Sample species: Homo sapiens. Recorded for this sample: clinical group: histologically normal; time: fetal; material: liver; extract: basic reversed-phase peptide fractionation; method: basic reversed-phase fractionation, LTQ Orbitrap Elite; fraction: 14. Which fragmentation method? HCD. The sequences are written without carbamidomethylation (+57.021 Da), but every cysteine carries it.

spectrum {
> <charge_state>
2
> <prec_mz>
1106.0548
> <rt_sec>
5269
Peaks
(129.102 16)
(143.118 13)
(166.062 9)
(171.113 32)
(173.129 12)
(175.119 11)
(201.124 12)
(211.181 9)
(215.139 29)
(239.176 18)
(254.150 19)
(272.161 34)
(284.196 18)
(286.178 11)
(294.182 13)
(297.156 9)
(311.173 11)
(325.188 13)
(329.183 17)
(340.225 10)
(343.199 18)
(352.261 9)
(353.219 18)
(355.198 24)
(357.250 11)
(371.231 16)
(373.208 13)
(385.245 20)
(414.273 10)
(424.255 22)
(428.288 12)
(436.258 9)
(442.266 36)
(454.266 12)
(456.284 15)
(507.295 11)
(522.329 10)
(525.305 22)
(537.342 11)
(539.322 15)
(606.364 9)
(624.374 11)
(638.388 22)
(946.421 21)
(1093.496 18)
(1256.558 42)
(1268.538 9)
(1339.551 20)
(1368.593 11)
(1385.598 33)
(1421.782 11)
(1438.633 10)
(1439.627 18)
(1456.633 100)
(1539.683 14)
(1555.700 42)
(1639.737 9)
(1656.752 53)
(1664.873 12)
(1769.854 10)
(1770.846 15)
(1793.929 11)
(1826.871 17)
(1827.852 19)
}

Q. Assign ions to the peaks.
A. y_8 (946.42), y_9 (1093.50), y_10 (1256.56), y_11 (1385.60), y_12 (1456.63), y_13 (1555.70), y_14 (1656.75), y_15 (1769.85), y_16 (1826.87), b_2 (171.11), b_3 (284.20), b_4 (385.25), b_5 (442.27), b_13 (1421.78), b_15 (1664.87), b_16 (1793.93), y_11-NH3 (1368.59), y_12-H2O (1438.63), y_12-NH3 (1439.63), y_14-NH3 (1639.74), b_5-H2O (424.26), b_6-H2O (537.34), b_7-H2O (638.39), a_2 (143.12), a_4 (357.25), a_5 (414.27), internal TV-CO (173.13), internal TV (201.12), internal LT (215.14), internal LTG-H2O (254.15), internal LTG (272.16), internal ALT (286.18), internal ALTG (343.20), internal GLTV (371.23), internal TGLT (373.21), y_15 M+1 (1770.85)

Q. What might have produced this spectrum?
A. VALTGLTVAEYFRDQEGQDV 99%